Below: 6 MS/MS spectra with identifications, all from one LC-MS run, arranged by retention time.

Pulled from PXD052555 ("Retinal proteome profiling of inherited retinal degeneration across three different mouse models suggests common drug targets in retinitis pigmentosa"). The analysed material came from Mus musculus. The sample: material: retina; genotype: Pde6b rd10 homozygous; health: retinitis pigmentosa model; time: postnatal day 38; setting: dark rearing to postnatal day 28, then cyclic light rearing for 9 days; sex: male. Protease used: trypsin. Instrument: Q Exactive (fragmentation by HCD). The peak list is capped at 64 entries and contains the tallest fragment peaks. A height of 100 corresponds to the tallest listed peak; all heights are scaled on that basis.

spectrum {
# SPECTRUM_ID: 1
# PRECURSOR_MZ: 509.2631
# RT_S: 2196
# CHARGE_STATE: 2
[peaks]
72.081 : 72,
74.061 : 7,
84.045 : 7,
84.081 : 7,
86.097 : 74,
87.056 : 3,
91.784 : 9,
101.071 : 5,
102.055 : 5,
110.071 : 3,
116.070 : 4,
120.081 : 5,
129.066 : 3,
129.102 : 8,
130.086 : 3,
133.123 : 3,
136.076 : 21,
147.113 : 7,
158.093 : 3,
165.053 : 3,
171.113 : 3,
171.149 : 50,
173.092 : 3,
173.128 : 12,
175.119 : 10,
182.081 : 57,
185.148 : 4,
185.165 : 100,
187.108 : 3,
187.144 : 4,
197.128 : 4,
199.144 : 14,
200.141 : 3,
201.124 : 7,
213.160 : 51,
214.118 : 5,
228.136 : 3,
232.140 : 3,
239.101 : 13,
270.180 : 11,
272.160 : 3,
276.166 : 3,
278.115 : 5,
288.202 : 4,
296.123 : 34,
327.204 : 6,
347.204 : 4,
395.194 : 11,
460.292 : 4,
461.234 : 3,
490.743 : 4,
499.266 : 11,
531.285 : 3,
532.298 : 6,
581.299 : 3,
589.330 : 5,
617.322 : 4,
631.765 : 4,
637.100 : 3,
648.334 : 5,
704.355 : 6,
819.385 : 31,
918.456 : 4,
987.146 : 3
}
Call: VVDDELATR [99%]
Ion assignments:
86.097 imm L/I
72.081 imm V
171.149 a2
819.385 y7
199.144 b2
175.119 y1
84.045 imm E-18
74.061 imm T
704.355 y6
102.055 imm E
589.330 y5
918.456 y8
460.292 y4
347.204 y3
158.093 y1-17
276.166 y2

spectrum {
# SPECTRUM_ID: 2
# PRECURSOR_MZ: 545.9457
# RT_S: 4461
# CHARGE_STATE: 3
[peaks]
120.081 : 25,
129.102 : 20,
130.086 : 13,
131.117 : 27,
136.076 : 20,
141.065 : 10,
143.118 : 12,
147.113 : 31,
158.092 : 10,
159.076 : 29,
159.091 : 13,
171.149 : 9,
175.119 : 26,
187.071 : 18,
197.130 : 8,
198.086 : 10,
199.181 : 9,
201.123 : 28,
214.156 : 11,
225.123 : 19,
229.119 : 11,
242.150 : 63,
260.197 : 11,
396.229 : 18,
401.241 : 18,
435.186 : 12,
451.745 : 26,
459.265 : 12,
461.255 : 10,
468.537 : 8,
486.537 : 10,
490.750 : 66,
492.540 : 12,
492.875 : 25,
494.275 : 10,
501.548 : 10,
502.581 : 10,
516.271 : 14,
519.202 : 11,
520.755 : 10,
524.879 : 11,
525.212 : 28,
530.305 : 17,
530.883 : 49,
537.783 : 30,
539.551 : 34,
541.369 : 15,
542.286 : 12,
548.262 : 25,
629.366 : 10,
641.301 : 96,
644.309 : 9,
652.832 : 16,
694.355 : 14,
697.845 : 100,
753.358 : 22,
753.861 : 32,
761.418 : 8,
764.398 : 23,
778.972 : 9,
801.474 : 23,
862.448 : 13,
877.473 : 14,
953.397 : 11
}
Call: LQIWDTAGQERYR [95%]; alternatively LQLWDTAGQERYR [5%]
These differ only by I and L, which have the same mass.
Ion assignments, taking the likeliest candidate:
697.845 y11^2
641.301 y10^2
490.750 y8^2
242.150 b2
753.861 y12-17^2 iso1
175.119 y1
548.262 y9^2
753.358 y12-17^2
136.076 imm Y
225.123 b2-17
159.091 imm W
214.156 a2
158.092 y1-17

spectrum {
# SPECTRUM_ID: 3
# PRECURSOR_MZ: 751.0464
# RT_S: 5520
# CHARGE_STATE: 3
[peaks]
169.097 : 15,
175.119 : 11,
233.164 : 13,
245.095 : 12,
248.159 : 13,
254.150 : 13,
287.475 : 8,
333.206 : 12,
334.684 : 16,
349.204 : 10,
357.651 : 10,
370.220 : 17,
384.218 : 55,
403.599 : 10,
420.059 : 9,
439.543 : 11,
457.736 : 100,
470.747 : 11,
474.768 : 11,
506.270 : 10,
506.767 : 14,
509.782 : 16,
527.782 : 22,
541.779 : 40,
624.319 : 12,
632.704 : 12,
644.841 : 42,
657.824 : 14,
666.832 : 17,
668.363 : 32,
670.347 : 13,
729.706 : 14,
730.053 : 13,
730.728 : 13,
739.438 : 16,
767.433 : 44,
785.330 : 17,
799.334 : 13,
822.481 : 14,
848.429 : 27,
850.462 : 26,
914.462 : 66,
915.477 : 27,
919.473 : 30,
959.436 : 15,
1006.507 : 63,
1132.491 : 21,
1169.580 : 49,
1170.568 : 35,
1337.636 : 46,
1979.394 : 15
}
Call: HRGFLGVM[Oxidation]PAYSAAEDALTTK [99%]
Ion assignments:
457.736 b8^2
914.462 b8
1006.507 y10
384.218 b7^2
1169.580 y11
1337.636 y13
767.433 b7
541.779 b10^2
668.363 b6
919.473 y9
848.429 y8
850.462 b8-64
666.832 b12^2
334.684 b6^2
739.438 a7
169.097 internal PA
657.824 b12-18^2
729.706 precursor-64^3
248.159 y2
245.095 internal M[Oxidation]P
349.204 y3
506.270 b9^2

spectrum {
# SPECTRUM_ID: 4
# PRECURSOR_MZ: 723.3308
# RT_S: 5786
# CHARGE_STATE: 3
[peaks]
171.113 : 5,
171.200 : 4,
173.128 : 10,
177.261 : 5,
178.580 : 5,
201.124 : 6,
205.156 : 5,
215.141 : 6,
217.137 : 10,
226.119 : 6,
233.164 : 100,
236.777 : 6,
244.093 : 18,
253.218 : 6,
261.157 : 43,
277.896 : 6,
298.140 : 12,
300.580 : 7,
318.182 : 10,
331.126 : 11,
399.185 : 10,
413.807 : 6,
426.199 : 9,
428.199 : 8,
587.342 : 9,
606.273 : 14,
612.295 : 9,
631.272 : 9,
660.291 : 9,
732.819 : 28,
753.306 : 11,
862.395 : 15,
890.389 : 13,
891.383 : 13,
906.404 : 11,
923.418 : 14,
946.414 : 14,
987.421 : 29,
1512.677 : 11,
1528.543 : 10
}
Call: FIQDSIFGLC[Carbamidomethyl]PHM[Oxidation]TEDNK [90%]
Ion assignments:
233.164 a2
261.157 b2
987.421 y8
732.819 y12^2
244.093 internal QD
606.273 y5
923.418 y8-64
890.389 y15^2
331.126 internal QDS
753.306 y6
318.182 internal IFG
173.128 internal SI-28
428.199 internal GLC[Carbamidomethyl]P
201.124 internal SI
171.113 internal GL

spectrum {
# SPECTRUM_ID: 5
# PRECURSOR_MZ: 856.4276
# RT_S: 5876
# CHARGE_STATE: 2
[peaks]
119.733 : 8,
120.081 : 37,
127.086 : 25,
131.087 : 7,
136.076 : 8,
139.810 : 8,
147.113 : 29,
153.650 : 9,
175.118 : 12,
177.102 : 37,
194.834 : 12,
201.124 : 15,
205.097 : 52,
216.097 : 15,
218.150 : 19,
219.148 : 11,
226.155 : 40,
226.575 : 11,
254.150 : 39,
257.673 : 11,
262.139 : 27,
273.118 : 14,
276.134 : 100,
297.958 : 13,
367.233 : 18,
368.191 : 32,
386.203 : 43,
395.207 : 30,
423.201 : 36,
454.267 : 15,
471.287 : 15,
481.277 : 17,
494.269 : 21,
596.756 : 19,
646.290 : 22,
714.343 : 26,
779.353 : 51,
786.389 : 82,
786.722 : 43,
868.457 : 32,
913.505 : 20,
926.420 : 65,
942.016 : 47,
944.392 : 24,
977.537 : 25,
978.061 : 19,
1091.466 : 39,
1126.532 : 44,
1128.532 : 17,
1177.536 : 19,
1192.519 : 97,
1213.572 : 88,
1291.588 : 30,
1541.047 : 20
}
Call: LGNTISSLFGGGTSSDAK [90%]
Ion assignments:
1213.572 y13
926.420 y10
779.353 y9
1126.532 y12
386.203 b4
120.081 imm F
368.191 b4-18
147.113 y1
218.150 y2
481.277 b5-18
201.124 y2-17
216.097 internal GGT
273.118 internal GNT
Apparently also in the isolation window: GFAFVTFDDHDTVDK (2+, m/z 857.39): b2 205.097, y2 262.139, b3 276.134, b4 423.201, y6 714.343, y8 944.392, y9 1091.466

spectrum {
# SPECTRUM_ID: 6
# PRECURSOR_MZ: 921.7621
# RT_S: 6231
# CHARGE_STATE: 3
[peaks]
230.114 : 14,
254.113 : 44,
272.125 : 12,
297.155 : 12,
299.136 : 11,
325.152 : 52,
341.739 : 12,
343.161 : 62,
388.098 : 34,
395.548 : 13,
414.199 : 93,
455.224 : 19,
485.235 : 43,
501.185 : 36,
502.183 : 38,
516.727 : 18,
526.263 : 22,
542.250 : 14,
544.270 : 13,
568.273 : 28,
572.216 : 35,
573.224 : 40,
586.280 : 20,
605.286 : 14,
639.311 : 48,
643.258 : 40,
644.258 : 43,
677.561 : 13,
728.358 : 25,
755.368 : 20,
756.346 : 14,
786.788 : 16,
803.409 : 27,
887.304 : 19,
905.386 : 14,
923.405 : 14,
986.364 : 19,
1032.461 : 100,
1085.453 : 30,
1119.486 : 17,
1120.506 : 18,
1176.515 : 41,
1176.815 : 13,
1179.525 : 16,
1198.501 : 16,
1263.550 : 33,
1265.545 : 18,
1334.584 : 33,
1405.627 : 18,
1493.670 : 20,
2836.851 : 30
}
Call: [Acetyl]-AASAAATAAASAATAASAASGSPGSGEGSAGGEK [90%]
Ion assignments:
1032.461 y12
414.199 b5
343.161 b4
325.152 b4-18
639.311 b8-18
254.113 b3-18
485.235 b6
1176.515 y14
1263.550 y15
1334.584 y16
568.273 b7-18
728.358 b9
586.280 b7
1405.627 y17
516.727 y12^2
1119.486 y13
605.286 y7
230.114 internal ASA
272.125 b3
299.136 internal GSPG